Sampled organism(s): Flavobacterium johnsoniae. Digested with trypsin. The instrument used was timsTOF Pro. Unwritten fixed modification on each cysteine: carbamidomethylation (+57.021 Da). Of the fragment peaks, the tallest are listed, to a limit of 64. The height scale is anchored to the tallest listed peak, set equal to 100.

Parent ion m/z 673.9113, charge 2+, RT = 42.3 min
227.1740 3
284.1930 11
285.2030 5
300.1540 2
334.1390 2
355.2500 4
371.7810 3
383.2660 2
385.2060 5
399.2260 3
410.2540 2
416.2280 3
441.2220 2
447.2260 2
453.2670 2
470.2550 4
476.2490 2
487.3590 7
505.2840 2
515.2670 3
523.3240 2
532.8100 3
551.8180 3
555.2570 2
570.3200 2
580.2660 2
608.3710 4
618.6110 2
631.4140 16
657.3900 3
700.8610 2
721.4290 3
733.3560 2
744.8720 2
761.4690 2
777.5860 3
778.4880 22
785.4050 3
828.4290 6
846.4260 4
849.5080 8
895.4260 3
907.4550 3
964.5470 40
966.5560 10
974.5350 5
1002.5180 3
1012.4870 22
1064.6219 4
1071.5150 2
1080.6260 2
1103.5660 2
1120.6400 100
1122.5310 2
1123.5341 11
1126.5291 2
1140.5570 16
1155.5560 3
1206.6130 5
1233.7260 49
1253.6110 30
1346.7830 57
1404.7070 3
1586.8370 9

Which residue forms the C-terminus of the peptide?
That is lysine (K).

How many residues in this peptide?
Length: 13 residues.

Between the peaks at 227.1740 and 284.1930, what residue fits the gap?
The two peaks differ by 57.0190; this matches glycine (G), residue mass 57.0215.

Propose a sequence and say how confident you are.
ILGVDAFGSVLKK
Confidence: high
Other contenders: none

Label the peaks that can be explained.
487.3590 is y4; 631.4140 is y6 +GS; 778.4880 is y7 +F; 849.5080 is y8 +A; 964.5470 is y9 +D; 1120.6400 is y11 +GV; 1233.7260 is y12 +L; 227.1740 is b2 +IL; 284.1930 is b3 +G; 383.2660 is b4 +V; 761.4690 is y7-NH3; 551.8180 is y11-H2O++; 334.1390 is DAF internal; 385.2060 is LGVD internal

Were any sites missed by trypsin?
1 found, after K12.

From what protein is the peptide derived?
Cystathionine beta-synthase (SAMN05444388_105302, A0A1M7BDV7), residues 206 to 218; number of other genes with the same peptide: 1.